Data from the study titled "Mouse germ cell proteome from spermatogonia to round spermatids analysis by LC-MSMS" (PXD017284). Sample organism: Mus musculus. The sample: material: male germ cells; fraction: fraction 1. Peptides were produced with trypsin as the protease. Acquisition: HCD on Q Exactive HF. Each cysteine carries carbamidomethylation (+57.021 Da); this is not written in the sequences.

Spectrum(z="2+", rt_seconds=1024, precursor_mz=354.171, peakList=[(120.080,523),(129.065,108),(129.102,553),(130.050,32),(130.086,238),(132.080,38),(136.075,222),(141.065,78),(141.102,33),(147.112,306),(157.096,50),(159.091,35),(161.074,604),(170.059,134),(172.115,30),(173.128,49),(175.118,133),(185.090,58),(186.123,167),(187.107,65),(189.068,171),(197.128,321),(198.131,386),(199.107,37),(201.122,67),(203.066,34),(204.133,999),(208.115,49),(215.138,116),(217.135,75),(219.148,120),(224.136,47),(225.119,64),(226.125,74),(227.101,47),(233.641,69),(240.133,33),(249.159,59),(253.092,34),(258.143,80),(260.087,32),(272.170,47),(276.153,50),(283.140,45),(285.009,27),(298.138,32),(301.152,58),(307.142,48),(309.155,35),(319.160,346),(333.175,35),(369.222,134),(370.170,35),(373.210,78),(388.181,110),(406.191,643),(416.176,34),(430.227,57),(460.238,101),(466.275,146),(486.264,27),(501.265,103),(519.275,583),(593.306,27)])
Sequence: GMLSDGK
Reliability: 98%
Modified residues: none | Chemical formula: C28H50N8O11S | Theoretical neutral mass: 706.3320 Da | Bonds covered: 5 of 6 | Protein match: Peptidyl-prolyl cis-trans isomerase FKBP5 (Fkbp5, Q64378) | Protein positions: 59-65
Explained peaks: 129.102 is y_1-H2O, 130.086 is y_1-NH3, 147.112 is y_1, 161.074 is a_2, 173.128 is int(LS-CO), 186.123 is y_2-H2O, 187.107 is y_2-NH3, 189.068 is b_2, 201.122 is int(LS), 203.066 is int(SD), 204.133 is y_2, 260.087 is int(SDG), 301.152 is y_3-H2O, 319.160 is y_3, 388.181 is y_4-H2O, 406.191 is y_4, 501.265 is y_5-H2O, 519.275 is y_5